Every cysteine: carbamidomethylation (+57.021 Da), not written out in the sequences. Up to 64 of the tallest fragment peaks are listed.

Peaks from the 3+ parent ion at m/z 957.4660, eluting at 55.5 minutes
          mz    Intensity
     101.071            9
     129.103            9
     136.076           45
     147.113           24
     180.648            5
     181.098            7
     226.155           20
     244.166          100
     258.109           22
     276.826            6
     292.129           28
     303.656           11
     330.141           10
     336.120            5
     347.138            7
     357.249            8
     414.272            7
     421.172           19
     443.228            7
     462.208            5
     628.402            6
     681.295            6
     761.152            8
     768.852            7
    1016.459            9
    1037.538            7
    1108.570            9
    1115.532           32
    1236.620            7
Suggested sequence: NSQLDKNSEVYQEVQAM(+15.99)FDTLGIPK (99%)
PTMs: oxidation on M17 | Elemental formula: C124H196N32O44S | Monoisotopic mass: 2869.3804 Da | Precursor mass error: -1.5 ppm | Share of listed intensity explained: 86% | Cleavages seen: 12 of 24 | Protein match: Protein FAM98B (FAM98B, Q52LJ0) | Location: 137-161 | Species: Homo sapiens | Neutral mass: 2869.376 Da | Stretches of unproven order: N1-Q3, D5-E9, Y11-V14, M17-D19, T20-L21
Ions assigned: immonium Q 101.071; y1-H2O 129.103; immonium Y 136.076; y1 147.113; y2-H2O 226.155; y2 244.166; int. QE 258.109; int. YQ 292.129; b3 330.141; int. QAM(+15.99) 347.138; y3 357.249; y4 414.272; int. YQE 421.172; b4 443.228; y6 628.402; b9 1016.459; y9 1037.538; y10 1108.570; b10 1115.532; y11 1236.620

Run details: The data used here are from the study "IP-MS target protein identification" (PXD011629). Conditions of this sample: material: SDS-PAGE gel band of immunoprecipitate; treatment: immunoprecipitation with monoclonal antibody; extract: antibody pull-down, in-gel digest. enzyme=trypsin. Ion dissociation was performed by HCD.